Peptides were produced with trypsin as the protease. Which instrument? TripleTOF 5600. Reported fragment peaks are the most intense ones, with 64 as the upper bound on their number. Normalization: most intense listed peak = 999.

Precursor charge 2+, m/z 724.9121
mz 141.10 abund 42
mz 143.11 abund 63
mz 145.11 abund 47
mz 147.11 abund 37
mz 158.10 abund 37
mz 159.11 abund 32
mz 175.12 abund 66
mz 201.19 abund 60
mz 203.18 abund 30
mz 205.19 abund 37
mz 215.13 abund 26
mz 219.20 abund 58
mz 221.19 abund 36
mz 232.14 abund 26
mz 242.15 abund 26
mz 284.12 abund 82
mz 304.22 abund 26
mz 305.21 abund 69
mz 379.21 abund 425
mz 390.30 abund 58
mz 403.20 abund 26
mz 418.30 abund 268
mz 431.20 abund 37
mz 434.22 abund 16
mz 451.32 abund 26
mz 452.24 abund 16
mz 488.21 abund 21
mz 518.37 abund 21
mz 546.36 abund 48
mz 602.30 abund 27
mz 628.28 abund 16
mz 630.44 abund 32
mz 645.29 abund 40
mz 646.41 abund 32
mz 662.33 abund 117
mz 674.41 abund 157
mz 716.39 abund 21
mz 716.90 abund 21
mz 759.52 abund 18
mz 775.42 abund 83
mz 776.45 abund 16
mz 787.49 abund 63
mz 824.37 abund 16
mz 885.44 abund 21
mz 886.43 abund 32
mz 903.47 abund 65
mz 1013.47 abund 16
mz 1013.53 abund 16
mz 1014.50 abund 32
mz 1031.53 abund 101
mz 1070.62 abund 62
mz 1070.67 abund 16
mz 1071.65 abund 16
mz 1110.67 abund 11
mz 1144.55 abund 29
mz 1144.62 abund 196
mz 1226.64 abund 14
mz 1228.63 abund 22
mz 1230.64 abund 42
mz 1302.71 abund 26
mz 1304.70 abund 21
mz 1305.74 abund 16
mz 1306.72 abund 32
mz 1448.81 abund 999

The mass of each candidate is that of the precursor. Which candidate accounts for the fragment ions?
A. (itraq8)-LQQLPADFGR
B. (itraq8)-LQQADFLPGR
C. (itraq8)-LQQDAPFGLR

Candidate A. The b and y ions that match come to 13 for A, 9 for B and 8 for C.

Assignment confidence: very strong, 99%
Assignments: 175.12: y1; 232.14: y2; 242.15: int. QL; 284.12: int. PAD; 379.21: y3; 390.30: a1; 418.30: b1; 452.24: y8²⁺; 518.37: a2; 546.36: b2; 645.29: y6-NH3; 646.41: a3; 662.33: y6; 674.41: b3; 716.39: precursor-NH3²⁺; 775.42: y7; 787.49: b4; 885.44: y8-H2O; 886.43: y8-NH3; 903.47: y8; 1013.53: y9-H2O; 1014.50: y9-NH3; 1031.53: y9; 1070.62: b7; 1448.81: precursor